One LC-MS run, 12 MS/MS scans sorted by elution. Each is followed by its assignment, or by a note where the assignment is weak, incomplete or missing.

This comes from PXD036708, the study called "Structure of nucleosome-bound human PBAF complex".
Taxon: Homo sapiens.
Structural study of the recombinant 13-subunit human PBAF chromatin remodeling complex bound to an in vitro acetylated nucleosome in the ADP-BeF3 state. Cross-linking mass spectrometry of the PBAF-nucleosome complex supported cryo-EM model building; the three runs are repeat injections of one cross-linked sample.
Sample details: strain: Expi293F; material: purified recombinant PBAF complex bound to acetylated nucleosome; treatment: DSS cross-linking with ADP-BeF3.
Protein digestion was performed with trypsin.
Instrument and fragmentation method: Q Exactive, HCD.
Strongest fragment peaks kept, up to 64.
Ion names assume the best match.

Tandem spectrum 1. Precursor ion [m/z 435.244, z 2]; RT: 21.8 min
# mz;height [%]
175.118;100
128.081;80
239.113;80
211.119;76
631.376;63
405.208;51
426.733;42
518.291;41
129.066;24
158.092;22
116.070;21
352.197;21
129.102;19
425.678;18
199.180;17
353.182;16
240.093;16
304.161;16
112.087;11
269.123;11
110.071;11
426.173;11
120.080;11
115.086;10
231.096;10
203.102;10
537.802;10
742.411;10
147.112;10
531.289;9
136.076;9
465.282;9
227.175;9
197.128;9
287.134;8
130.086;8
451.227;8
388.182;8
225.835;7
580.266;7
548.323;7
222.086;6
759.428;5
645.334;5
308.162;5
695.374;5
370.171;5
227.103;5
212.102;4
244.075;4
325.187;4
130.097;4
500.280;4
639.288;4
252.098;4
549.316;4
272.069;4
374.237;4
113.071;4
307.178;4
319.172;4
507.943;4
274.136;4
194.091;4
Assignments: no ion series assigned
Matches: unassigned

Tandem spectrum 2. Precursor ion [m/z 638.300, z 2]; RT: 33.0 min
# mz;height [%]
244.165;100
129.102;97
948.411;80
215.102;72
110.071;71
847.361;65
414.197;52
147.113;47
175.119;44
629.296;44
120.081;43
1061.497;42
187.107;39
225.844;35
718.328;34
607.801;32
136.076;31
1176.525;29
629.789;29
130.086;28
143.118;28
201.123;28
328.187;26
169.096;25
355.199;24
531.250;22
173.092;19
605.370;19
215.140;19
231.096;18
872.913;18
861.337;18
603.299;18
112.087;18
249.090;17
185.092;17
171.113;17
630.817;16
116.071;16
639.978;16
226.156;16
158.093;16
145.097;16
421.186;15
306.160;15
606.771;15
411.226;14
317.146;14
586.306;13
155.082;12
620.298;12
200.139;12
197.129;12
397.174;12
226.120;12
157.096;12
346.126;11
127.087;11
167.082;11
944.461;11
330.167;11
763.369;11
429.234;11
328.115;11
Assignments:
  129.102 y1-H2O+
  130.086 y1-NH3+
  147.113 y1+
  187.107 a2+
  197.129 LT-H2O internal
  215.102 b2+
  215.140 LT internal
  226.156 y2-H2O+
  231.096 TE internal
  244.165 y2+
  328.115 TED-H2O internal
  328.187 b3+
  330.167 DLT internal
  346.126 TED internal
  355.199 y3-H2O+
  411.226 b4-H2O+
  429.234 b4+
  531.250 y9++
  603.299 y5+
  629.296 precursor-H2O++
  629.789 precursor-NH3++
  718.328 y6+
  847.361 y7+
  948.411 y8+
  1061.497 y9+
  1176.525 y10+
Matches:
1) VDLTEDTEEPK, probability 0.99

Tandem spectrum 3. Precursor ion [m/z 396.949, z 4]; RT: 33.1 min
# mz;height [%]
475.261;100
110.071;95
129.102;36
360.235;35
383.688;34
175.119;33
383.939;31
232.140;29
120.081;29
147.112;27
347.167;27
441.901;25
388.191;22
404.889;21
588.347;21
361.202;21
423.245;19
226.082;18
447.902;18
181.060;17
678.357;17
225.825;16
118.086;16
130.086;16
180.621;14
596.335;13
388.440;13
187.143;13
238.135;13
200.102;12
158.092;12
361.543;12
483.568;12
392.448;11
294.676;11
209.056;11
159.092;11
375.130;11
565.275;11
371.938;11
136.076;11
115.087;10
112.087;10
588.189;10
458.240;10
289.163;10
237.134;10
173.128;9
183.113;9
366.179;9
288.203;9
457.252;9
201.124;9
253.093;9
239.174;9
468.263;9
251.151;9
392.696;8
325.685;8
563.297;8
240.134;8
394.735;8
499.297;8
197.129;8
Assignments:
  110.071 imm H
  112.087 imm R-NH3
  129.102 y1-H2O+
  130.086 y1-NH3+
  147.112 y1+
  159.092 y4+++
  173.128 SL-CO internal
  180.621 y3++
  183.113 SL-H2O internal
  201.124 SL internal
  226.082 b2-H2O+
  237.134 HV internal
  238.135 y4++
  294.676 y5++
  360.235 y3+
  375.130 NEM internal
  392.448 precursor-H2O++++
  392.696 precursor-NH3++++
  394.735 y7++
  404.889 y11+++
  423.245 y8++
  447.902 y12+++
  457.252 y4-H2O+
  475.261 y4+
  588.347 y5+
Matches:
1) ENEMHVGSLLN[Deamidated]GRK, probability 0.99

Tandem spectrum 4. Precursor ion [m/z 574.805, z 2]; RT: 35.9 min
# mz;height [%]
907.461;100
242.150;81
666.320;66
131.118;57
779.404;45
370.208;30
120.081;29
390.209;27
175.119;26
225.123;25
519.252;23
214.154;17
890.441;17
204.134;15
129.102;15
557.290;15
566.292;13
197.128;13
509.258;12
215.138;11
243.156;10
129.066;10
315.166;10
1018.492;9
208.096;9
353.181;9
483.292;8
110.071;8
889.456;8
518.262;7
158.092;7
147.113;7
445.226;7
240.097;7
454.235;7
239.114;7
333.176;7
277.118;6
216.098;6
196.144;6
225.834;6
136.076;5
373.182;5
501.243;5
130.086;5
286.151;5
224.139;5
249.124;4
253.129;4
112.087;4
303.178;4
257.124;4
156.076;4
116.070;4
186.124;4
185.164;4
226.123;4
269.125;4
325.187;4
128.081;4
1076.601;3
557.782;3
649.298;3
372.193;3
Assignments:
  112.087 imm R-NH3
  120.081 imm F
  158.092 y1-NH3+
  175.119 y1+
  214.154 a2+
  216.098 SQ internal
  224.139 b2-H2O+
  225.123 b2-NH3+
  226.123 b2-NH3+ iso1
  242.150 b2+
  249.124 FE-CO internal
  257.124 QQ internal
  277.118 FE internal
  286.151 y2-NH3+
  303.178 y2+
  353.181 b3-NH3+
  370.208 b3+
  373.182 y3-NH3+
  390.209 y3+
  445.226 y7-H2O++
  454.235 y7++
  483.292 b4+
  501.243 y4-H2O+
  509.258 y8-H2O++
  518.262 y8++
  519.252 y4+
  566.292 precursor-NH3++
  649.298 y5-NH3+
  666.320 y5+
  779.404 y6+
  889.456 y7-H2O+
  890.441 y7-NH3+
  907.461 y7+
  1018.492 y8-NH3+
Matches:
1) LQQIFESQR, probability 0.99

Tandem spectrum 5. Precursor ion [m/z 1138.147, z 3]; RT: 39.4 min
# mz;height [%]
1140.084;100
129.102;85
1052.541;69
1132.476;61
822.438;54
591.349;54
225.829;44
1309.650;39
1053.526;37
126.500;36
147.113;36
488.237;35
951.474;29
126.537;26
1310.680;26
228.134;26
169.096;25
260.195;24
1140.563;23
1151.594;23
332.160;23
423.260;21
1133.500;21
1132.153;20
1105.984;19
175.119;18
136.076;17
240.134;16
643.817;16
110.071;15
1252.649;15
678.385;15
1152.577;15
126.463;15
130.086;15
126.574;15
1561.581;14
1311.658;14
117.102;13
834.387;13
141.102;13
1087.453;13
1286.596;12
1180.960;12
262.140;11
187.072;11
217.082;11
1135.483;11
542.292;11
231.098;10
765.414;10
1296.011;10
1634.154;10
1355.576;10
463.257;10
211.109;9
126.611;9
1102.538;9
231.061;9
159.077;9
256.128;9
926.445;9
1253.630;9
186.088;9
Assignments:
  129.102 y1-H2O+
  130.086 y1-NH3+
  136.076 imm Y
  141.102 PA-CO internal
  147.113 y1+
  159.077 GT internal
  169.096 PA internal
  186.088 GQ internal
  187.072 GE internal
  211.109 b2-NH3+
  228.134 b2+
  231.061 DD internal
  231.098 TE internal
  256.128 SPA internal
  260.195 y2+
  332.160 PAY internal
  423.260 y3+
  542.292 b5+
  591.349 y5+
  678.385 y6+
  765.414 y7+
  822.438 y8+
  926.445 y18++
  951.474 y9+
  1052.541 y10+
  1087.453 b10+
  1105.984 y21++
  1132.153 precursor-H2O+++
  1132.476 precursor-NH3+++
  1151.594 y11+
  1180.960 b22++
  1252.649 y12+
  1296.011 b24++
  1309.650 y13+
  1561.581 b14+
Matches:
1) VQKGEADDEDDDEDGQDNQGTVTEGSSPAYLK, probability 0.99

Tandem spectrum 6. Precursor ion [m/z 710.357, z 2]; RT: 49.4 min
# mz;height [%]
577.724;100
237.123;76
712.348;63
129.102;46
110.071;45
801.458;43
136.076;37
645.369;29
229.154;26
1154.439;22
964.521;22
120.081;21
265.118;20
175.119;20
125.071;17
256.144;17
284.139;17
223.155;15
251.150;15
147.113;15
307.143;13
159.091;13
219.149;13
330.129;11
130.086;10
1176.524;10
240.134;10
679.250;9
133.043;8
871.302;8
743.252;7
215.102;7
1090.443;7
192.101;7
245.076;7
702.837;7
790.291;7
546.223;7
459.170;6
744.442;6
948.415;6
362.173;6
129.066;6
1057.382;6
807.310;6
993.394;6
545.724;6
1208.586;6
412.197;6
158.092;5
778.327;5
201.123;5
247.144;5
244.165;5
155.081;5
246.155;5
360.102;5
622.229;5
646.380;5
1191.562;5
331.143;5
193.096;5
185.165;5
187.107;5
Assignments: no ion series assigned
Matches: not identified

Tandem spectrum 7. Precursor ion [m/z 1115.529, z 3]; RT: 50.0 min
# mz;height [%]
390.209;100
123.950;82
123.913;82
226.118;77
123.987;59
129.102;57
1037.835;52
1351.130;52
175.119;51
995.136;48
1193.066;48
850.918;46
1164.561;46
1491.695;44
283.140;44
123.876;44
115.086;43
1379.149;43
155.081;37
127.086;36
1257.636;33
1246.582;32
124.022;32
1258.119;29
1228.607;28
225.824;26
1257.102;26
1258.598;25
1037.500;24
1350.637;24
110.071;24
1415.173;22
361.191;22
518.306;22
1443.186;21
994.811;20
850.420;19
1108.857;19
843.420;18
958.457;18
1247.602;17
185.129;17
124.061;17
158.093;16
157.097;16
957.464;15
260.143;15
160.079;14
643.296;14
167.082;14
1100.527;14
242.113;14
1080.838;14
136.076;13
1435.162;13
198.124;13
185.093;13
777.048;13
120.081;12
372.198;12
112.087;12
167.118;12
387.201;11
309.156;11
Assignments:
  112.087 imm R-NH3
  129.102 y1-H2O+
  136.076 imm Y
  518.306 y4+
  850.420 y16-NH3++
  850.918 y16-NH3++ iso1
  1037.500 y31+++
  1037.835 y31+++ iso1
  1108.857 precursor-H2O+++
  1228.607 y24++
  1257.102 y25++
  1443.186 y29++
Matches:
1) MTPQGPSMGPPGYGGNPSVRPGLAQSGMDQSRK via the M+2 peak, probability 0.60

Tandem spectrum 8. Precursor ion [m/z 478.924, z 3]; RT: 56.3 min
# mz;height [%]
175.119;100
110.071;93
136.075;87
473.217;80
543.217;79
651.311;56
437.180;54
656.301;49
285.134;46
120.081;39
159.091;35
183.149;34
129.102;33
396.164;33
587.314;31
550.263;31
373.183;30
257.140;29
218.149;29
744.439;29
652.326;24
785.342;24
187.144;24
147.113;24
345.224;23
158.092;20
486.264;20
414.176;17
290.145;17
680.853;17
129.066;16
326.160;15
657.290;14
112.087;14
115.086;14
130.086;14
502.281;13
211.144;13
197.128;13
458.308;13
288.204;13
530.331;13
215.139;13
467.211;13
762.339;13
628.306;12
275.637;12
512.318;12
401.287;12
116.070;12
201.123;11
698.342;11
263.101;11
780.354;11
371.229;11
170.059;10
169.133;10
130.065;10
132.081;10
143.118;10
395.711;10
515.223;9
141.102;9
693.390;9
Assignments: no ion series assigned
Matches: no reliable match

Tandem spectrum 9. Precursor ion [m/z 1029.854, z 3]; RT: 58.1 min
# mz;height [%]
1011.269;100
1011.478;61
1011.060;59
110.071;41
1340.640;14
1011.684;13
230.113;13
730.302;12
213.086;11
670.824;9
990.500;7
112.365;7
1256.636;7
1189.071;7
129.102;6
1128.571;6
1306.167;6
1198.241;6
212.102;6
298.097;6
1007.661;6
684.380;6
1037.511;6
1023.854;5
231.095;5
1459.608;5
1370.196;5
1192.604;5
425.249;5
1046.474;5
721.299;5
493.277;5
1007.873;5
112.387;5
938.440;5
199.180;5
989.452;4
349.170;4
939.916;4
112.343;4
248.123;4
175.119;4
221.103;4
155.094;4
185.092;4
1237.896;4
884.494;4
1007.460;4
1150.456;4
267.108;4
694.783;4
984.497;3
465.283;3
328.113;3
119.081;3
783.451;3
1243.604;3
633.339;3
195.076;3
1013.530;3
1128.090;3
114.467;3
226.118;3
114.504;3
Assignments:
  110.071 imm H
  199.180 a2+
  230.113 y2-H2O+
  231.095 y2-NH3+
  248.123 y2+
  349.170 y3+
  465.283 a4+
  493.277 b4+
  1023.854 precursor-H2O+++
  1128.090 b20++
  1192.604 b21++
  1256.636 b22++
  1306.167 b23++
  1370.196 b24++
Matches:
1) LIEHPSSSHQMLSEIRPQAIEQVQTQT, probability 0.90

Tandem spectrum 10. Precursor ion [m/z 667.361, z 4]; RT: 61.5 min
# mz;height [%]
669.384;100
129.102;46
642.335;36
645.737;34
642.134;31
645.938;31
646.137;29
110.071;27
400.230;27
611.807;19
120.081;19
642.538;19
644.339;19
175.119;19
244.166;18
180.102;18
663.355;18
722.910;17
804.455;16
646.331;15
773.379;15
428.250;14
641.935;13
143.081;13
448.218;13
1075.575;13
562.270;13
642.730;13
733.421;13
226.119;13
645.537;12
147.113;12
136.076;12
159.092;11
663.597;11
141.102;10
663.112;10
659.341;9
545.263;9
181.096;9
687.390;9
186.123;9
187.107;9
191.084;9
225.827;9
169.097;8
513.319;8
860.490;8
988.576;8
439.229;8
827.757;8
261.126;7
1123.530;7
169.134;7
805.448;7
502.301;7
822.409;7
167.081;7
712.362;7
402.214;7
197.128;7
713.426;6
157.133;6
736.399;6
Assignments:
  110.071 imm H
  129.102 y1-H2O+
  147.113 y1+
  562.270 b10++
  611.807 b11++
  644.339 y21+++
  687.390 y15++
  722.910 y16++
  733.421 y7+
  736.399 b6+
  804.455 y8+
  988.576 y10+
  1123.530 b10+
Matches:
1) KVEHEISEGNVATAAAAALASAATK[Carbamidomethyl]AK, probability 0.30

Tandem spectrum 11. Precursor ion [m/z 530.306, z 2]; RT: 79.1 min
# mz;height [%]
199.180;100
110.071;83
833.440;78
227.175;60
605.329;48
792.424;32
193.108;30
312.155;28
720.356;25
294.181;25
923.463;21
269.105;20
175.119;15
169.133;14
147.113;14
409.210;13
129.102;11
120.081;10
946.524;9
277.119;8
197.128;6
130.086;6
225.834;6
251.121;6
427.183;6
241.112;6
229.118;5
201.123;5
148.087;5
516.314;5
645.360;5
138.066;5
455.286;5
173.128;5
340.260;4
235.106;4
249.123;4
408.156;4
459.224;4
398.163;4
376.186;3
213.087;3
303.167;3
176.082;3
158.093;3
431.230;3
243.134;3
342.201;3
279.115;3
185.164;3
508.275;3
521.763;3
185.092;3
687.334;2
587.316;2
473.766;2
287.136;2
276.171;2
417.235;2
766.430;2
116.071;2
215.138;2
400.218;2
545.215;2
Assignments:
  120.081 imm F
  129.102 y1-H2O+
  130.086 y1-NH3+
  147.113 y1+
  169.133 PV-CO internal
  185.092 DP-CO internal
  197.128 PV internal
  199.180 a2+
  201.123 LD-CO internal
  213.087 DP internal
  227.175 b2+
  229.118 LD internal
  276.171 y2-H2O+
  294.181 y2+
  303.167 y5++
  312.155 DPV internal
  340.260 b3+
  342.201 LLD internal
  409.210 y3+
  427.183 DPVD internal
  455.286 b4+
  459.224 PVDF internal
  473.766 y8++
  508.275 y4+
  587.316 y5-H2O+
  605.329 y5+
  720.356 y6+
  766.430 b7+
  833.440 y7+
  946.524 y8+
Matches:
1) LLLDPVDFK, probability 0.99

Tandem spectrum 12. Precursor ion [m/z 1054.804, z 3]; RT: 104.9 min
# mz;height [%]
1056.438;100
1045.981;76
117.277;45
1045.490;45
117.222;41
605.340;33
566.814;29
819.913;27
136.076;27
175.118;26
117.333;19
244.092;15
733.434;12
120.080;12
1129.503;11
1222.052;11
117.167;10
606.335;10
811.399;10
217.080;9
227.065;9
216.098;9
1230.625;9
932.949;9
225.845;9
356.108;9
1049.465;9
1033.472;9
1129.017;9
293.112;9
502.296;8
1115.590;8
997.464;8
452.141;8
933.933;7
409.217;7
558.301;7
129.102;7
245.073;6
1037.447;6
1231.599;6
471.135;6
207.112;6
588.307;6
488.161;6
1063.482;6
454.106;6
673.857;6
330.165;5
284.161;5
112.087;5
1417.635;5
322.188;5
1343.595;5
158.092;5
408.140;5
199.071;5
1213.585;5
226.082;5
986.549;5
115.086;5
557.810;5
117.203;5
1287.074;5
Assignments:
  112.087 imm R-NH3
  120.080 imm F
  136.076 imm Y
  158.092 y1-NH3+
  175.118 y1+
  199.071 b2-H2O+
  217.080 b2+
  284.161 PVS internal
  322.188 y2+
  330.165 b3+
  408.140 EDY internal
  409.217 y3+
  488.161 NEED internal
  502.296 y8++
  557.810 y9-H2O++
  558.301 y9-NH3++
  566.814 y9++
  588.307 y5-NH3+
  605.340 y5+
  673.857 y11++
  733.434 y6+
  811.399 y13-NH3++
  819.913 y13++
  932.949 y15-H2O++
  986.549 y8-NH3+
  997.464 y16-H2O++
  1037.447 b8+
  1063.482 y17++
  1115.590 y9-NH3+
  1129.017 y18++
  1222.052 y19++
  1230.625 y10-NH3+
  1343.595 y21++
Matches:
1) TDIFNEWMNEEDYEVDENRKPVSFR, probability 0.99